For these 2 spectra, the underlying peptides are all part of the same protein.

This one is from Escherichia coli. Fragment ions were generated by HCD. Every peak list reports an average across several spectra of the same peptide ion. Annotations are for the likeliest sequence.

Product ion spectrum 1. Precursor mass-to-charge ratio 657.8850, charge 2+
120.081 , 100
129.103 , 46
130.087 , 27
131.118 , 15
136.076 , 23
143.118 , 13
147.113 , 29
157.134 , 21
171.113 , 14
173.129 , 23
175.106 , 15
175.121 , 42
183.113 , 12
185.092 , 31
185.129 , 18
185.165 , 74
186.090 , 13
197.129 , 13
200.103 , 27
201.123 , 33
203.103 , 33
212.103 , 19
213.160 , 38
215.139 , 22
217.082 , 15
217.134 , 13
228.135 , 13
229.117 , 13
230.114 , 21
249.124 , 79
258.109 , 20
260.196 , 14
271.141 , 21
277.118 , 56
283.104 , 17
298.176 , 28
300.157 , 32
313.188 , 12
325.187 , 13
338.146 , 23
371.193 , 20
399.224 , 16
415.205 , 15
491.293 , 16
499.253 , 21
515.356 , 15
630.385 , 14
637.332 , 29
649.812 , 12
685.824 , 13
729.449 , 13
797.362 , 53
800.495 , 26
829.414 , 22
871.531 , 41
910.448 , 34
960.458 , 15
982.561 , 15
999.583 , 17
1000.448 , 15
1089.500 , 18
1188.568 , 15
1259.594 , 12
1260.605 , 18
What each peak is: 129.103 = y1-H2O, 871.531 = y9, 203.103 = b2, 185.092 = b2-H2O, 147.113 = y1, 298.176 = b3-H2O, 130.087 = y1-NH3, 800.495 = y8, 271.141 = int QAA, 258.109 = int DAA, 371.193 = int DAAI, 999.583 = y10, 491.293 = y10-H2O²⁺, 982.561 = y10-NH3, 175.106 = a2, 515.356 = y5, 260.196 = y2, 630.385 = y6, 729.449 = y7, 313.188 = int IQA
Possible identities: {"TTIQAAVDAAIIK": 0.99}

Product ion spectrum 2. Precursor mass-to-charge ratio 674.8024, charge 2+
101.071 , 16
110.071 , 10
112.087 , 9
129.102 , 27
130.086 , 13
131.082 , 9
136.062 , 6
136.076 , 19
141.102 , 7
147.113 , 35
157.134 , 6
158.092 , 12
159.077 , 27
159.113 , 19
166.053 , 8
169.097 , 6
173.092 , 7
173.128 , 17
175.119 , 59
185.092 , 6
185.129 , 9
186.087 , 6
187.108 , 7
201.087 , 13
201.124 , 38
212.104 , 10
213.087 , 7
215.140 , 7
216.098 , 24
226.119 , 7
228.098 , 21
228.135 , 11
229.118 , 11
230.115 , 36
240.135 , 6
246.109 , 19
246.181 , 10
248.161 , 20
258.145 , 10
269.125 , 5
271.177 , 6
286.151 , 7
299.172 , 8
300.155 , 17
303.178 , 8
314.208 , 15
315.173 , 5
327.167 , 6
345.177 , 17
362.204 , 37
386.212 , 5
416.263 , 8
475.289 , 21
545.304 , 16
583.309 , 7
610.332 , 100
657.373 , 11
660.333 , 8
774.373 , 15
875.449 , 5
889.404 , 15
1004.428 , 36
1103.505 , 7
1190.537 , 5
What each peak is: 175.119 = y1, 1004.428 = y8, 159.077 = b2, 228.098 = b3-H2O, 246.109 = b3, 345.177 = b4, 101.071 = immonium Q, 545.304 = y4, 889.404 = y7, 774.373 = y6, 158.092 = y1-NH3, 131.082 = a2, 112.087 = immonium R-NH3, 660.333 = y5, 303.178 = y2, 416.263 = y3, 1103.505 = y9, 286.151 = y2-NH3, 327.167 = b4-H2O, 1190.537 = y10
Possible identities: {"TGSVDDNDEIQR": 0.99}

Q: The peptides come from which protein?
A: Putative acyl-CoA thioester hydrolase YbhC (ybhC, P46130).

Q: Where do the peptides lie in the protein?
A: TTIQAAVDAAIIK (95-107), TGSVDDNDEIQR (388-399).

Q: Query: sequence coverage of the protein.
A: Covered: 25 of 427 residues = 6%.